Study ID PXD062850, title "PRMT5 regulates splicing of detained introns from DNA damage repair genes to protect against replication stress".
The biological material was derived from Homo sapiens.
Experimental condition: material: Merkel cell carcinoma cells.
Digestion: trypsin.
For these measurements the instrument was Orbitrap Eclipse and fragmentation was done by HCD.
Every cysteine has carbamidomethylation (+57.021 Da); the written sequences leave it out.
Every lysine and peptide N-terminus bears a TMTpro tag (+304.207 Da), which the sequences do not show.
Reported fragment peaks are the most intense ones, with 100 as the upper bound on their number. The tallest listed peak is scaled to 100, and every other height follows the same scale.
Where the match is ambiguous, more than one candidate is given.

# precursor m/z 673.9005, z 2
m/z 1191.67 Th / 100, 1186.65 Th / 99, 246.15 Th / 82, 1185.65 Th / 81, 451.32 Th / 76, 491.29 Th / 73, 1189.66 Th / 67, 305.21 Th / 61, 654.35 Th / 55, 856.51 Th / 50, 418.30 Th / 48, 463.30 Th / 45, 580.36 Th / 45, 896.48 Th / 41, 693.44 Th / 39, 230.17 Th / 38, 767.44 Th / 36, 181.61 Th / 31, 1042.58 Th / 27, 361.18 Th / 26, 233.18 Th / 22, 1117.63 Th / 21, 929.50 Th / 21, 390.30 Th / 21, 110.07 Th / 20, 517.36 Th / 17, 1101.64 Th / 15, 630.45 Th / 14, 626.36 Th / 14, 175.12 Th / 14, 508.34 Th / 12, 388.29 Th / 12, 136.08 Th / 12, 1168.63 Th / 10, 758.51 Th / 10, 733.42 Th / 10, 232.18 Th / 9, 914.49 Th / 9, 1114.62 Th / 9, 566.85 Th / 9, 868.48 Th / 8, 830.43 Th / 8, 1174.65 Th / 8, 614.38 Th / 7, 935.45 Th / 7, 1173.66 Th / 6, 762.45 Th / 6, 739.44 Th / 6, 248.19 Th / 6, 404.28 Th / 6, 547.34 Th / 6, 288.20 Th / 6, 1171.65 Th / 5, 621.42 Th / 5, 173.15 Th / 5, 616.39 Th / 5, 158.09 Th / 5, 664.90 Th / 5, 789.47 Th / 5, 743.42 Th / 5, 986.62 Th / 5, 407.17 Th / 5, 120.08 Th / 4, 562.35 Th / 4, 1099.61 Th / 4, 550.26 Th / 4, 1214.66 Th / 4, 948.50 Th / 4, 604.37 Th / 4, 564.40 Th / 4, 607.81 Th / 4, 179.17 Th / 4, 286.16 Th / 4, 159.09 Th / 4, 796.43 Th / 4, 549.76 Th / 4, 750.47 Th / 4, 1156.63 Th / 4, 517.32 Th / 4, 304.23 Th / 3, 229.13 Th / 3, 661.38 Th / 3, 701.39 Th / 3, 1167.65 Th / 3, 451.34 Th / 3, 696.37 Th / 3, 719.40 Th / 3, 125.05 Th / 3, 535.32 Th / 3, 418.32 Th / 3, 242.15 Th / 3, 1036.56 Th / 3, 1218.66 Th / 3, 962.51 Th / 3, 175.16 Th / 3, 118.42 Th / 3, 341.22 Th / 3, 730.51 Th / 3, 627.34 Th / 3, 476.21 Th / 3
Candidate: IVLQIDN(deam)AR (confidence 0.99)
Modified residues: deamidation on N7 | Molecular formula: C53[13C]7H104N14[15N]2O18 | Monoisotopic mass: 1345.7890 Da | Intensity explained: 22% | Bonds covered: 8 of 8 | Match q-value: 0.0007 | Stretches of unproven order: none
Identified fragments:
* 158.09 = y1-NH3
* 175.12 = y1
* 229.13 = y2-NH3
* 246.15 = y2
* 305.21 = tag ion
* 361.18 = y3
* 390.30 = a1
* 418.30 = b1
* 476.21 = y4
* 517.36 = b2
* 630.45 = b3
* 664.90 = precursor-H2O(2+)
* 730.51 = a4
* 758.51 = b4
* 830.43 = y7
* 929.50 = y8
* 986.62 = b6
* 1101.64 = b7